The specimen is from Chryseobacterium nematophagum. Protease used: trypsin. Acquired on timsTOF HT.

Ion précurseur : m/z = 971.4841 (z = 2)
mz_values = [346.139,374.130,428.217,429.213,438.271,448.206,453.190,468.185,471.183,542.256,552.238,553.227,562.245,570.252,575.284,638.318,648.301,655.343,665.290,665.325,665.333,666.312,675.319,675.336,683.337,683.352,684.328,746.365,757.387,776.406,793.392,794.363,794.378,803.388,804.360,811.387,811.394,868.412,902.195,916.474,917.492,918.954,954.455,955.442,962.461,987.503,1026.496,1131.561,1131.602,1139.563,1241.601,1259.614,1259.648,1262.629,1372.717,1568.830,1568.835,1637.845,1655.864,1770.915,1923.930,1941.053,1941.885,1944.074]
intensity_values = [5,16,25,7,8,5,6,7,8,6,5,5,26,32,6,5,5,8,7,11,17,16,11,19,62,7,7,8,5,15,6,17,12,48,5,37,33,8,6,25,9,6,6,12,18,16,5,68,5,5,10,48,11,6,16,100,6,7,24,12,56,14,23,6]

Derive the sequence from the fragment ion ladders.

Since the precursor at m/z 971.4841 has charge 2+, its neutral mass is 1940.954 Da.

y ions in order from the C-terminus, measured from water plus a proton (19.018):
y(n) 448.206: +429.188 = a gap, left open
y(n) 562.245: +114.039 = N
y(n) 675.336: +113.091 = L/I
y(n) 746.365: +71.029 = A
y(n) 803.388: +57.023 = G
y(n) 916.474: +113.086 = L/I
y(n) 987.503: +71.029 = A
y(n) 1131.561: +144.058 = possibly G + S (order not shown)
y(n) 1259.614: +128.053 = Q
y(n) 1372.717: +113.103 = L/I
y(n) 1568.830: +196.113 = possibly P + V (order not shown)
y(n) 1655.864: +87.034 = S
Whole peptide (MH+) minus the last y ion: 286.10 = a gap, left open

Here is the b series, read from the N-terminus and starting from a proton (1.007):
b(n) 374.130: +373.123 = a gap, left open
b(n) 471.183: +97.053 = P
b(n) 570.252: +99.069 = V
b(n) 683.337: +113.085 = L/I
b(n) 811.394: +128.057 = Q
b(n) 868.412: +57.018 = G
b(n) 955.442: +87.030 = S
b(n) 1026.496: +71.054 = A
b(n) 1139.563: +113.067 = L/I

Combined: [286.10]SPVLQGSALGALN[429.188]. These steps give only the mass of each gap. Any L could be I.

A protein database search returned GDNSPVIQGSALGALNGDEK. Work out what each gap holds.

GDN weighs 286.091, for the gap of 286.10.
GDEK weighs 429.186, for the gap of 429.188.
Total: 1940.944 Da calculated, 1940.954 Da from the precursor.

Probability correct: 0.99
Peak annotations: a4 346.139; b4 374.130; int. PVIQ 438.271; y4 448.206; b5 471.183; a6 542.256; b6-H2O 552.238; b6-NH3 553.227; y5 562.245; b6 570.252; a7 655.343; b7-H2O 665.325; b7-NH3 666.312; y6 675.336; b7 683.337; y7 746.365; y16-NH3^2 776.406; b8-H2O 793.392; b8-NH3 794.363; y8 803.388; b8 811.394; b9 868.412; y9 916.474; b10 955.442; parent-H2O^2 962.461; y10 987.503; b11 1026.496; y12 1131.561; b12 1139.563; y13-H2O 1241.601; y13 1259.614; y14 1372.717; y16 1568.830; y17-H2O 1637.845; y17 1655.864